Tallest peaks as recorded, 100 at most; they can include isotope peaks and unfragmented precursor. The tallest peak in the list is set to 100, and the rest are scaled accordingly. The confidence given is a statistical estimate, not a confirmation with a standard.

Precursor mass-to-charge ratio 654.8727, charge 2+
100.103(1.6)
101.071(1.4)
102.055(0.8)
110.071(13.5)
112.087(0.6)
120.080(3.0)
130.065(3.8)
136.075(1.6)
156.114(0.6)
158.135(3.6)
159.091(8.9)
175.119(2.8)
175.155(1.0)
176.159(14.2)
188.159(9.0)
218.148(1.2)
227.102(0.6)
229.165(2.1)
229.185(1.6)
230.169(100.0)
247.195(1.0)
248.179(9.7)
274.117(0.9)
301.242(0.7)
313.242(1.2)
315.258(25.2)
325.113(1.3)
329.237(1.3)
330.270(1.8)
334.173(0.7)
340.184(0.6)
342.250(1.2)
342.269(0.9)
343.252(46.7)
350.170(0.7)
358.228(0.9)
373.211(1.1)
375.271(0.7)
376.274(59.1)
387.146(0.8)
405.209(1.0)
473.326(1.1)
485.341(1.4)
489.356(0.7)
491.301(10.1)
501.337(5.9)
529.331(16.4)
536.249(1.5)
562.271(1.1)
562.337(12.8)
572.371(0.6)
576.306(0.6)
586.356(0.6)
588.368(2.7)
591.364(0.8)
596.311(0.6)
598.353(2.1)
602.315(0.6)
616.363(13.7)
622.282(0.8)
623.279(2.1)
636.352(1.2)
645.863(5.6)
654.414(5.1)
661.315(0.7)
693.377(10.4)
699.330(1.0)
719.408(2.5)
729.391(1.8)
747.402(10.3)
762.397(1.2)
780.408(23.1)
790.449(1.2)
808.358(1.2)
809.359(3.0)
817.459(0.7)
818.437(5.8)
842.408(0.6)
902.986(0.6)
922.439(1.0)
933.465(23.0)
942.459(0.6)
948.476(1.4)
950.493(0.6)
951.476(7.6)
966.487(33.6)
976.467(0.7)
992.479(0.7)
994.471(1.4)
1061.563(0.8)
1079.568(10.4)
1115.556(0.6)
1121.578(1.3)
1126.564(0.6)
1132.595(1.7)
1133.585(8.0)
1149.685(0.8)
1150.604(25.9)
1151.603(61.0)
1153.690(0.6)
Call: [TMT6plex]-LWSMADK[TMT6plex]
Reliability: 99%
Formula: C54[13C]8H99N11[15N]2O15S
Theoretical neutral mass: 1307.7313 Da
Mass error: -0.4 ppm
Share of listed intensity explained: 64%
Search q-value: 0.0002
Source protein: Echinoderm microtubule-associated protein-like 6 (NEMVEDRAFT_v1g83511, A7RIZ6)
Protein positions: 351-357
What each peak is: [(376.274, "y1+"), (491.301, "y2+"), (562.337, "y3+"), (693.377, "y4+"), (780.408, "y5+"), (966.487, "y6+"), (343.252, "b1+"), (529.331, "b2+"), (616.363, "b3+"), (747.402, "b4+"), (818.437, "b5+"), (933.465, "b6+"), (762.397, "y5-H2O+"), (948.476, "y6-H2O+"), (598.353, "b3-H2O+"), (729.391, "b4-H2O+"), (315.258, "a1+"), (501.337, "a2+"), (588.368, "a3+"), (719.408, "a4+"), (790.449, "a5+"), (645.863, "prec-H2O++"), (274.117, "int WS"), (159.091, "immonium W"), (230.169, "intact tag")]

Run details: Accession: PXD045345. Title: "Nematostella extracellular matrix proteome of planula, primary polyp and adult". The sample was taken from Nematostella vectensis. Recorded for this sample: material: decellularized mesoglea (extracellular matrix). Protease: trypsin. The measurements were made on Q Exactive.